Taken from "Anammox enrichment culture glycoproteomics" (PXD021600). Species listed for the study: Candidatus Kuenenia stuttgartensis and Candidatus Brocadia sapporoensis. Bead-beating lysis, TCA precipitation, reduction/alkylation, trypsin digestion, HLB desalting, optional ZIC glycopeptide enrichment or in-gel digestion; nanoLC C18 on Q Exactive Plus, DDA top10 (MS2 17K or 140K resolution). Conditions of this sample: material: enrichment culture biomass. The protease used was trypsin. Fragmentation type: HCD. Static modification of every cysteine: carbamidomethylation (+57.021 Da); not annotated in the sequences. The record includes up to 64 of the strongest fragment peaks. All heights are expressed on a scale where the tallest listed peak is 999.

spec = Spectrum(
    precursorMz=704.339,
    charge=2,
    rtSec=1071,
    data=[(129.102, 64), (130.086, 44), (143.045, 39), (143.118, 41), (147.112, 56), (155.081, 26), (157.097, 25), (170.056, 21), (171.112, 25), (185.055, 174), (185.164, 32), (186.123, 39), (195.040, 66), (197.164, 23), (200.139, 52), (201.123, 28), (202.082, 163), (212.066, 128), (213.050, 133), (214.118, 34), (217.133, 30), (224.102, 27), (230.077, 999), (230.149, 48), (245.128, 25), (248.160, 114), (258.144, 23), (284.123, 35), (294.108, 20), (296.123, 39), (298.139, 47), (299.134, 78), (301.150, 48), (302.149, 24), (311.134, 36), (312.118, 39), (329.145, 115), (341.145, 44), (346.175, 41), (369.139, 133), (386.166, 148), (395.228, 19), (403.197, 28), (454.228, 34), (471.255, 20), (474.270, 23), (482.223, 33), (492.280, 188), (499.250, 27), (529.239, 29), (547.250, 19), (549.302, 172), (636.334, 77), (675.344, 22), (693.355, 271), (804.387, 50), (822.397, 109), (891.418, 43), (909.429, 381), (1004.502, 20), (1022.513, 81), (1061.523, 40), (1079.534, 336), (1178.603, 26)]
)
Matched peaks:
m/z 129.102: y1-H2O
m/z 130.086: y1-NH3
m/z 143.118: int GL-CO
m/z 147.112: y1
m/z 155.081: int GP
m/z 157.097: int VG
m/z 171.112: int GL
m/z 186.123: int NV-CO
m/z 201.123: int LS
m/z 202.082: a2
m/z 212.066: b2-H2O
m/z 213.050: b2-NH3
m/z 214.118: int NV
m/z 217.133: int PF-CO
m/z 230.077: b2
m/z 230.149: y2-H2O
m/z 245.128: int PF
m/z 248.160: y2
m/z 258.144: int GLS
m/z 299.134: int GSGP
m/z 301.150: a3
m/z 302.149: int GPF
m/z 311.134: b3-H2O
m/z 312.118: b3-NH3
m/z 329.145: b3
m/z 346.175: int PFT
m/z 369.139: b4-NH3
m/z 386.166: b4
m/z 395.228: y3
m/z 403.197: int GPFT
m/z 471.255: a5
m/z 474.270: y4-H2O
m/z 482.223: b5-NH3
m/z 492.280: y4
m/z 499.250: b5
m/z 549.302: y5
m/z 636.334: y6
m/z 675.344: y7-H2O
m/z 693.355: y7
m/z 804.387: y8-H2O
m/z 822.397: y8
m/z 891.418: y9-H2O
m/z 909.429: y9
m/z 1004.502: y10-H2O
m/z 1022.513: y10
m/z 1061.523: y11-H2O
m/z 1079.534: y11
m/z 1178.603: y12
Likeliest peptide: DNVGLSEGSGPFTK (0.99)
Mods: none | Calculated monoisotopic mass: 1406.6678 Da | Protein match: Putative hydroxylamine oxidoreductase hao (hao_2, A0A2C9CG41) | Taxon: Kuenenia stuttgartiensis | Residues the ladder does not order: D1-N2